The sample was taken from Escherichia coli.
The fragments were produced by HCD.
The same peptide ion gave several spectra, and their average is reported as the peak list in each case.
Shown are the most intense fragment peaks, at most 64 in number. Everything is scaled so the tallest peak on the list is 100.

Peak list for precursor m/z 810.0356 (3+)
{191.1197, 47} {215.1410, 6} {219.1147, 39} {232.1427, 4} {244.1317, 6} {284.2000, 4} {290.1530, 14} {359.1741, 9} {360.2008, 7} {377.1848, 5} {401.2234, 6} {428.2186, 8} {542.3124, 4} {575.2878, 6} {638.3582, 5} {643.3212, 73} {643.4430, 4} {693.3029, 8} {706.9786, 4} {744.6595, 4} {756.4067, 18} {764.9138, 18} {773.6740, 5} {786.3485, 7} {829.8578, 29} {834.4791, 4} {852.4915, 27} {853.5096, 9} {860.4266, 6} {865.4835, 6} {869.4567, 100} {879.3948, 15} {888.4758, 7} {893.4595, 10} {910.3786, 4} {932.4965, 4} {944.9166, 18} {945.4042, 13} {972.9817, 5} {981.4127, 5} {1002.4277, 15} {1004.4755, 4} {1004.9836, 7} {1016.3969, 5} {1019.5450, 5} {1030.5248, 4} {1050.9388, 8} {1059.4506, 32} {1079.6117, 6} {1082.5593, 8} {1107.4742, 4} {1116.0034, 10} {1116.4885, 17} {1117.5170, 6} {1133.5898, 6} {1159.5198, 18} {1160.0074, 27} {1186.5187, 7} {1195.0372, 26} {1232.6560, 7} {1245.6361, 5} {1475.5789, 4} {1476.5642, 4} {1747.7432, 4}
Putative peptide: AFASLNDM(ox)VSWC(cam)HHLPGEQGR
Confidence in the match: fair, 80%
Other contenders: AFASLNDMVSW(ox)C(cam)HHLPGEQGR, speculative, 10%
Same sequence; the site is what is uncertain.
Protein: Ribosomal RNA small subunit methyltransferase G (rsmG, P0A6U5)
Position in protein: 140-160
Taxon: Escherichia coli
Assignments, taking the likeliest candidate: y(2) 232.1427, y(3) 360.2008, y(6) 643.3212, y(7) 756.4067, y(8) 893.4595, y(9) 1030.5248, b(2) 219.1147, b(3) 290.1530, b(4) 377.1848, b(4)-18 359.1741, a(2) 191.1197